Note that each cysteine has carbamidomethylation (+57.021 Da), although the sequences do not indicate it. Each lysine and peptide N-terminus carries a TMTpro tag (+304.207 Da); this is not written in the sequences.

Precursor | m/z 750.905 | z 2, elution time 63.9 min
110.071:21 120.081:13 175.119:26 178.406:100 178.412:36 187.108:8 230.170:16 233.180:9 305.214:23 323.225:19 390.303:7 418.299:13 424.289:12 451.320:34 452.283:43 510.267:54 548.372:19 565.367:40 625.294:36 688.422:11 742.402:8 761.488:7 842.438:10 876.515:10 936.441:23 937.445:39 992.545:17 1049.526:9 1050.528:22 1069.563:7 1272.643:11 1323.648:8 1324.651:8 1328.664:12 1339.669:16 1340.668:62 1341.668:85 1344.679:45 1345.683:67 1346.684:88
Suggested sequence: FLPVDDTSFR - confident
Formula: C63[13C]7H106N14[15N]2O20
Calculated monoisotopic mass: 1499.7945 Da
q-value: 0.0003
Source protein: Fatty acid synthase (FASN, P49327)
Protein positions: 1414-1423
Measured neutral mass: 1499.795 Da
Cleavage: one end was not made by the enzyme
What each peak is: imm. F at 120.081; y1 at 175.119; cleaved tag at 305.214; a1 at 424.289; b1 at 452.283; y4 at 510.267; b2 at 565.367; y5 at 625.294; b4 at 761.488; b5 at 876.515; y8 at 936.441; y9 at 1049.526

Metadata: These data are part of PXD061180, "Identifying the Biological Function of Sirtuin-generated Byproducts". Species of origin: Homo sapiens. Sample details: strain: HCT116; material: cell lysate; extract: soluble fraction after 48-58 °C heat gradient; multiplexed treatments: water control, O-acetyl-ADP-ribose, ADP-ribose, nicotinamide, NAD, AMP (1 mM each). The digestion used trypsin. Spectra from Orbitrap Fusion Lumos, fragmentation method HCD.